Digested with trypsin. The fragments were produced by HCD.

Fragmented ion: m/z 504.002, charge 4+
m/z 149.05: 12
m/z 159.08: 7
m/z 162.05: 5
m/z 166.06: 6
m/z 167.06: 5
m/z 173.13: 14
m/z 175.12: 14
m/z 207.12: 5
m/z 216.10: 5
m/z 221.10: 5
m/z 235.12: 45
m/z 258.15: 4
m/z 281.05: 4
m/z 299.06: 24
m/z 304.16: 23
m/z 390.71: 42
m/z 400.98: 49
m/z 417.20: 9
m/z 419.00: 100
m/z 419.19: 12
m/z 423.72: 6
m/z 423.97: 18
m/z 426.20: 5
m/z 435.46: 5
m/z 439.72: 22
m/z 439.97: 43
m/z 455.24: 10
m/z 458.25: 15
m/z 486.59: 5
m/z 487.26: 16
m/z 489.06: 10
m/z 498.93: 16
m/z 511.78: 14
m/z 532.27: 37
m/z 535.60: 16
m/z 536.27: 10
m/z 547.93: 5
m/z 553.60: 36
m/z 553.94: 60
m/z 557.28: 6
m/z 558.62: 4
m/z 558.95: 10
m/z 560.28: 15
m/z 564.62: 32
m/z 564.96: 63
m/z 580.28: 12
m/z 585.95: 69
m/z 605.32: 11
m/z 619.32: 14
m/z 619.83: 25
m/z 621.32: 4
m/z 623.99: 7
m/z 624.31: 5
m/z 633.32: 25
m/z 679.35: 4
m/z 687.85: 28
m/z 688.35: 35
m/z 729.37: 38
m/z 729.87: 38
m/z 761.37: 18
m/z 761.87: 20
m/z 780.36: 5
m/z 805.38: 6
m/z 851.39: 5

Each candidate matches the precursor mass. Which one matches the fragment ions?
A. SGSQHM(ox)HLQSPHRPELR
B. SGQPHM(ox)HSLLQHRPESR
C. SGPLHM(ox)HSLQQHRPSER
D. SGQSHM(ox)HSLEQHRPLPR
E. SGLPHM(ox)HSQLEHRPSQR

E: SGLPHM(ox)HSQLEHRPSQR. Count of matched b and y ions: 1 for A, 3 for B, 7 for C, 1 for D and 11 for E.

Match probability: 99%
Fragment ions: 175.12 = y1, 487.26 = y4, 390.71 = y6^2, 455.24 = y7^2, 511.78 = y8^2, 619.32 = y10^2, 687.85 = y11^2, 761.37 = y12^2, 553.60 = y13^3, 585.95 = y14^3, 439.72 = y14^4, 258.15 = b3, 729.37 = y12-64^2, 439.97 = y14^4 iso1, 553.94 = y13^3 iso1, 688.35 = y11^2 iso1, 729.87 = y12-64^2 iso1, 761.87 = y12^2 iso1